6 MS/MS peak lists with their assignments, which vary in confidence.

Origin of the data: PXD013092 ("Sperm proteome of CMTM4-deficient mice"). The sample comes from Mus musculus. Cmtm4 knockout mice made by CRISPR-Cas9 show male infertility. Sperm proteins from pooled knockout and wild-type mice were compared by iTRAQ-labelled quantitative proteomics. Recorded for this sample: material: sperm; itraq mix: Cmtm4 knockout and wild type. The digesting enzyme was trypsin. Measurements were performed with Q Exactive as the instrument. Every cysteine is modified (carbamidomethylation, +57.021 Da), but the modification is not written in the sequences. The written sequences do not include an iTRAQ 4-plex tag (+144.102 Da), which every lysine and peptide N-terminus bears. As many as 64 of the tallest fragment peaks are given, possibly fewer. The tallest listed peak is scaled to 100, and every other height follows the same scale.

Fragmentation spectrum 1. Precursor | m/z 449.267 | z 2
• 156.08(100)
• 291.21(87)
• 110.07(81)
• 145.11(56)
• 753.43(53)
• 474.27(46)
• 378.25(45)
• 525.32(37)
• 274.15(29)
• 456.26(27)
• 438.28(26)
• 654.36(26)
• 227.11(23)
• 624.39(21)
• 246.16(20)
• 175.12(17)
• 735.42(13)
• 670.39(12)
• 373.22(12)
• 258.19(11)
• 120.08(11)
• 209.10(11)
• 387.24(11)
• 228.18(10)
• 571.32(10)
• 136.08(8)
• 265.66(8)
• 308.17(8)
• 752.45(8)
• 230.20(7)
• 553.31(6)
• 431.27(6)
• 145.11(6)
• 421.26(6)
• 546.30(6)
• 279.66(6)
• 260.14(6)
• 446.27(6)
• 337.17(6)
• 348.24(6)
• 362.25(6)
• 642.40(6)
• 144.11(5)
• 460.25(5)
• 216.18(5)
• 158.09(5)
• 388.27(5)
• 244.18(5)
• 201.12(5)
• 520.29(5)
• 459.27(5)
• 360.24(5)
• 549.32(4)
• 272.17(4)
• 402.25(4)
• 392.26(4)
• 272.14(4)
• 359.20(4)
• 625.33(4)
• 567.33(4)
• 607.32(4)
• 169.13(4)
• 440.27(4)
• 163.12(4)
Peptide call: VPPSTPR
Posterior probability: 0.45
Close rivals: none found
Labelled peaks:
m/z 145.11: intact tag
m/z 158.09: y1-NH3
m/z 175.12: y1
m/z 216.18: a1
m/z 244.18: b1
m/z 373.22: y3
m/z 438.28: b3
m/z 440.27: precursor-H2O++
m/z 460.25: y4
m/z 525.32: b4
m/z 654.36: y6

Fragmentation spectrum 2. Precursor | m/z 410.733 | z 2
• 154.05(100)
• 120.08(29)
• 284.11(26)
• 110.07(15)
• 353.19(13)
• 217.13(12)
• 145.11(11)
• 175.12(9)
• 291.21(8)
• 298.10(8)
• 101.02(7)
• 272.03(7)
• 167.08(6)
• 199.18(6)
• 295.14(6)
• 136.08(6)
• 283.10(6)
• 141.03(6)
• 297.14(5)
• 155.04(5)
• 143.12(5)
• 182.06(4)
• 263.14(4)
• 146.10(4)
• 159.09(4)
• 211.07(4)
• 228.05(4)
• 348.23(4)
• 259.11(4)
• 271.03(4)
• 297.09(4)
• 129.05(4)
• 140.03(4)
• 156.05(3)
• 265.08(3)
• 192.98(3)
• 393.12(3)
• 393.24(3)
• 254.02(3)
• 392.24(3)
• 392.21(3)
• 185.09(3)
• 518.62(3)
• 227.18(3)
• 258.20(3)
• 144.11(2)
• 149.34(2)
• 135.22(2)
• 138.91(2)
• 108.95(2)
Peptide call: unidentified

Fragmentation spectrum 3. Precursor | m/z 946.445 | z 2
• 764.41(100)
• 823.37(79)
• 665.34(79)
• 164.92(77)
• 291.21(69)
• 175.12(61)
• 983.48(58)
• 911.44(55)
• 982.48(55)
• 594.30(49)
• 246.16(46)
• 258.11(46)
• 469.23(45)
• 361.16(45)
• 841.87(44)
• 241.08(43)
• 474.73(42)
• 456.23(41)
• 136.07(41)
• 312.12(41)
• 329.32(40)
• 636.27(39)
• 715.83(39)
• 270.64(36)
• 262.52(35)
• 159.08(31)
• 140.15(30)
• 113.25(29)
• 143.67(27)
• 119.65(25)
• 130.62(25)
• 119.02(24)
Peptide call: no peptide assigned

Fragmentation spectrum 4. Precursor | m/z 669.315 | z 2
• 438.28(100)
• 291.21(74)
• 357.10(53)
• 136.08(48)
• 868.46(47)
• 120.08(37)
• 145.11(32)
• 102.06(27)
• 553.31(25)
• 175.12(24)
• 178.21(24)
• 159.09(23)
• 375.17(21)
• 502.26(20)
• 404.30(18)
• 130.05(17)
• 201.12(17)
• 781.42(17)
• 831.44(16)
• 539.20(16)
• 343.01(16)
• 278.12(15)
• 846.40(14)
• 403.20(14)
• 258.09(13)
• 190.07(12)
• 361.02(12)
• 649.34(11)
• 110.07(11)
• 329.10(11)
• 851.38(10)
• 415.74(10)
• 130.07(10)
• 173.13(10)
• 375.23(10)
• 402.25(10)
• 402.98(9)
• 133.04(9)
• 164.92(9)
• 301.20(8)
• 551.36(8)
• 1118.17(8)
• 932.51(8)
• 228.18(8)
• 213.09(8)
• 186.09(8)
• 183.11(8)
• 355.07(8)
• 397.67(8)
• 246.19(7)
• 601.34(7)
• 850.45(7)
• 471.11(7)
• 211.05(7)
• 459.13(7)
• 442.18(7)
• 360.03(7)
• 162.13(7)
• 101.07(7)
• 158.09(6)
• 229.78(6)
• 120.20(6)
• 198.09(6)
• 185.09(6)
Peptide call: none found

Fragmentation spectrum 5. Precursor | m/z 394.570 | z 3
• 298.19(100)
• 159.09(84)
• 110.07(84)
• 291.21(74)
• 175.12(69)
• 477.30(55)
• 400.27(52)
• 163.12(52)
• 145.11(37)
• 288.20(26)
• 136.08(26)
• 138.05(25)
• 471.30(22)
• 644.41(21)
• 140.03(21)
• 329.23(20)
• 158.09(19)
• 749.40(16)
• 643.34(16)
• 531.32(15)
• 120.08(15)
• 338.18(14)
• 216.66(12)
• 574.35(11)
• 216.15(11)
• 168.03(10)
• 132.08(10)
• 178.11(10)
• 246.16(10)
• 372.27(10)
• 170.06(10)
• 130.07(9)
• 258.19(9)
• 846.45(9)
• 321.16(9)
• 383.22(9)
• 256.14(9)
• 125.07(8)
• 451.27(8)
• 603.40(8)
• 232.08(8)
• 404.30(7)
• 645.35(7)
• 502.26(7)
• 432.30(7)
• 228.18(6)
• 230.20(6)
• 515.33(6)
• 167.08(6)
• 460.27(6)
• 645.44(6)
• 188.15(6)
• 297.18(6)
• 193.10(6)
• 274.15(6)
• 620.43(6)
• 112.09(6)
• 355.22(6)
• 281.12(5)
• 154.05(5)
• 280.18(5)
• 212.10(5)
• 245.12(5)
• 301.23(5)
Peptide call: ALAAHPWK
Posterior probability: 0.85
Close rivals: none found
Backbone bonds with an ion: 7 of 7; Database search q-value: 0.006
Labelled peaks:
m/z 110.07: H immonium
m/z 145.11: intact tag
m/z 159.09: W immonium
m/z 188.15: a1
m/z 216.15: b1
m/z 291.21: y1
m/z 301.23: a2
m/z 329.23: b2
m/z 372.27: a3
m/z 383.22: y5-NH3++
m/z 400.27: b3
m/z 460.27: y2-NH3
m/z 471.30: b4
m/z 477.30: y2
m/z 574.35: y3

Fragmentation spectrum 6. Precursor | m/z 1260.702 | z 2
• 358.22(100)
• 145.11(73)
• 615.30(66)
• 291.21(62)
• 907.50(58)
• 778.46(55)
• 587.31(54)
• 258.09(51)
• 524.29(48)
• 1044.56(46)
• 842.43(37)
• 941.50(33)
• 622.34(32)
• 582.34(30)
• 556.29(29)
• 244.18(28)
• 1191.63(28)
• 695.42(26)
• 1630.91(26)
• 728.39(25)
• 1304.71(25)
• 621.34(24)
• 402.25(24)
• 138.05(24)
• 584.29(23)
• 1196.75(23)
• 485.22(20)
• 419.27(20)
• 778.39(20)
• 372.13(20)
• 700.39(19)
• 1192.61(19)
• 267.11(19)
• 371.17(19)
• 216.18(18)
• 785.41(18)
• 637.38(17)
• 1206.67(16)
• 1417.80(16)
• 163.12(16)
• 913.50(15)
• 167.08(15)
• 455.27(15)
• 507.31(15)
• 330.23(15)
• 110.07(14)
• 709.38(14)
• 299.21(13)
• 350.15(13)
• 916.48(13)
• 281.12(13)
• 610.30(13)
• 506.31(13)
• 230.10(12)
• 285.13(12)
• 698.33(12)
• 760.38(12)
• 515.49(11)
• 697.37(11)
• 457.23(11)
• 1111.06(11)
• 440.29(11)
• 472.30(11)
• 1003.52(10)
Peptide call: no reliable match